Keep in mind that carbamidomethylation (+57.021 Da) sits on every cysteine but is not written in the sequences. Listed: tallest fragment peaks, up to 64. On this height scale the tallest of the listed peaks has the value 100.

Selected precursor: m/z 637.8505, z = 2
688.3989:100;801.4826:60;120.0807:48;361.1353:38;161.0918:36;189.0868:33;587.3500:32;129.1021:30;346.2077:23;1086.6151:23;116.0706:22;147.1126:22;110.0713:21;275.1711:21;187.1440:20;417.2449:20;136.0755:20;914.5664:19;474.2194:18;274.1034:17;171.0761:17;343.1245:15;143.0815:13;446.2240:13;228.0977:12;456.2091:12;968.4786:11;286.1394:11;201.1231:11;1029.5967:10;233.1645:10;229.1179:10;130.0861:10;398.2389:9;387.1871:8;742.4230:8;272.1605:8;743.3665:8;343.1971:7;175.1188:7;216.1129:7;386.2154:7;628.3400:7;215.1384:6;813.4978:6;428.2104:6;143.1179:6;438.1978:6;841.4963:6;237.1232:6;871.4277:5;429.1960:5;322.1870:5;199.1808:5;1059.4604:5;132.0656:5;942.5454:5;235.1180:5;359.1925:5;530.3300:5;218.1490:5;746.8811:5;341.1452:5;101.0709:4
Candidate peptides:
* STGN[+0.9840]LITGLAAGAK - 99%
Elemental formula: C54H95N15O20 | Theoretical neutral mass: 1273.6878 Da | Error: -1.0 ppm | Intensity explained: 71% | Source protein: Carbamoyl-phosphate synthase [ammonia], mitochondrial (CPS1, P31327) | Location: 294-307 | Protein's organism: Homo sapiens | Observed mass: 1273.686 Da
Assigned peaks:
688.3989:100 "y8";801.4826:60 "y9";120.0807:48 "?";361.1353:38 "b4";161.0918:36 "a2";189.0868:33 "b2";587.3500:32 "y7";129.1021:30 "y1-H2O";346.2077:23 "y4";1086.6151:23 "y12";116.0706:22 "?";147.1126:22 "y1";110.0713:21 "?";275.1711:21 "y3";187.1440:20 "internal IT-CO";417.2449:20 "y5";136.0755:20 "?";914.5664:19 "y10";474.2194:18 "b5";274.1034:17 "internal TGN[+0.9840]";171.0761:17 "b2-H2O";343.1245:15 "b4-H2O";143.0815:13 "internal AA";446.2240:13 "a5";228.0977:12 "b3-H2O";456.2091:12 "b5-H2O";968.4786:11 "?";286.1394:11 "internal GN[+0.9840]L";201.1231:11 "y2-NH3";1029.5967:10 "y11";233.1645:10 "?";229.1179:10 "internal N[+0.9840]L";130.0861:10 "y1-NH3";398.2389:9 "?";387.1871:8 "internal TGN[+0.9840]L";742.4230:8 "?";272.1605:8 "internal ITG";743.3665:8 "?";343.1971:7 "internal TGLA";175.1188:7 "?";216.1129:7 "?";386.2154:7 "?";628.3400:7 "?";215.1384:6 "internal IT";813.4978:6 "?";428.2104:6 "?";143.1179:6 "?";438.1978:6 "?";841.4963:6 "?";237.1232:6 "?";871.4277:5 "?";429.1960:5 "?";322.1870:5 "?";199.1808:5 "?";1059.4604:5 "?";132.0656:5 "?";942.5454:5 "?";235.1180:5 "?";359.1925:5 "?";530.3300:5 "y6";218.1490:5 "y2";746.8811:5 "?";341.1452:5 "?";101.0709:4 "?"

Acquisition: The sample comes from Homo sapiens. Conditions of this sample: clinical group: histologically normal; time: adult; material: liver; extract: basic reversed-phase peptide fractionation; method: basic reversed-phase fractionation, LTQ Orbitrap Velos; fraction: 22. How were the ions fragmented? By HCD.